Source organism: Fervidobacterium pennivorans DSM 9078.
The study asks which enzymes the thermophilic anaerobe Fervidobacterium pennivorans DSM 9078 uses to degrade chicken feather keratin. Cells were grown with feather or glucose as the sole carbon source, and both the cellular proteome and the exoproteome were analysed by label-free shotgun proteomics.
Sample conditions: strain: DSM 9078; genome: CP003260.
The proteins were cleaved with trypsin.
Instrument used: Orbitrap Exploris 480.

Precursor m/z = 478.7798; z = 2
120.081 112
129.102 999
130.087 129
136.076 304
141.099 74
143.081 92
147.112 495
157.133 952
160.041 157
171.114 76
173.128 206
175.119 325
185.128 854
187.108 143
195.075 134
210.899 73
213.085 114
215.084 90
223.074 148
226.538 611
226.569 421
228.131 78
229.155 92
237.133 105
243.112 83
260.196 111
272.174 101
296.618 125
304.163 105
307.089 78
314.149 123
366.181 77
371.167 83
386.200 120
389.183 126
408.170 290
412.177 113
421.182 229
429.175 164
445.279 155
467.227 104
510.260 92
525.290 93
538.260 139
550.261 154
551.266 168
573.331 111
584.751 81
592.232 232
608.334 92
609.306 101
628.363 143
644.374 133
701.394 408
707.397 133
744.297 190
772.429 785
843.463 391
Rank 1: IAAGAQNIAK (secure, 98%)
PTMs: none | Formula: C41H73N13O13 | Error: -0.0 ppm | Explained intensity: 45% | Backbone bonds with an ion: 7 of 9 | Neutral mass: 955.545 Da | Peptide ends: one end was not made by the enzyme | Residues whose order the peaks leave open: N7-A9
Labelled peaks:
m/z 147.112: y1+
m/z 445.279: y4+
m/z 573.331: y5+
m/z 644.374: y6+
m/z 701.394: y7+
m/z 772.429: y8+
m/z 843.463: y9+
m/z 185.128: b2+
m/z 129.102: y1-H2O+
m/z 130.087: y1-NH3+
m/z 609.306: b7-NH3+
m/z 157.133: a2+
m/z 371.167: int GAQN